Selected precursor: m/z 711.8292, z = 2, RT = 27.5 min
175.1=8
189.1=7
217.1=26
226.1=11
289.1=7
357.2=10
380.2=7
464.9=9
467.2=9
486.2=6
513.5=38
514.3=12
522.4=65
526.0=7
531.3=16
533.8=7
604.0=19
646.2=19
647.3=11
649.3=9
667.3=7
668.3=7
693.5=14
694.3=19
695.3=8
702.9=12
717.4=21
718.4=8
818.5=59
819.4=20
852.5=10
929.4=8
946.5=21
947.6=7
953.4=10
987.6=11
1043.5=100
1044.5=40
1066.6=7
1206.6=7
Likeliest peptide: SEYPQTADLENR
Posterior probability: 99%
Chemical formula: C59H91N17O24
Calculated monoisotopic mass: 1421.6423 Da
Share of listed intensity explained: 76%
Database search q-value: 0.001
Labelled peaks: 175.1 -> y1; 189.1 -> a2; 217.1 -> b2; 289.1 -> y2; 380.2 -> b3; 464.9 -> y8-H2O++; 513.5 -> y9-H2O++; 522.4 -> y9++; 531.3 -> y4; 604.0 -> y10++; 646.2 -> y5; 668.3 -> y11++; 702.9 -> p-H2O++; 717.4 -> y6; 718.4 -> y6 isotope; 818.5 -> y7; 819.4 -> y7 isotope; 929.4 -> y8-NH3; 946.5 -> y8; 947.6 -> y8 isotope; 1043.5 -> y9; 1044.5 -> y9 isotope; 1206.6 -> y10

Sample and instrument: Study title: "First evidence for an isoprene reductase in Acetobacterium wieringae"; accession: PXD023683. Conditions of this sample: organism: enrichment culture (Acetobacterium wieringae and Comamonas sp.); material: cells; medium: H2/bicarbonate minimal medium; treatment: isoprene; time: 10 days. The proteins had been digested by trypsin. Recorded with HCD fragmentation (instrument: Orbitrap Fusion Lumos). MS2 resolution: low (0.5 m/z tolerance).